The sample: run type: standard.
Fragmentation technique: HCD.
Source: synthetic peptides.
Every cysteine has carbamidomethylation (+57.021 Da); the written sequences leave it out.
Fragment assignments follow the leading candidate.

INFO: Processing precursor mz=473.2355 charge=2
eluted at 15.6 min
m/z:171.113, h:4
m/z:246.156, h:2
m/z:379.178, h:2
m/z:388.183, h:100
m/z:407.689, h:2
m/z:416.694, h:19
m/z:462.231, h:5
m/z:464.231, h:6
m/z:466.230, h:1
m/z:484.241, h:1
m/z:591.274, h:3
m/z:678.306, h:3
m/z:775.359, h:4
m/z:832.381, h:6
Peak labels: y2 +AR (246.156), y4 +SE (462.231), y5 +E (591.274), y6 +S (678.306), y7 +P (775.359), y7++ (388.183), y8 +G (832.381), y8++ (416.694), b2 +LG (171.113), b5 +PSE (484.241), y7-H2O++ (379.178), y8-H2O++ (407.689), b5-H2O (466.230), p-H2O++ (464.231)
Putative peptide: LGPSESEAR
Probability correct: 99%
Precursor error: +0.1 ppm; Observed mass: 944.456 Da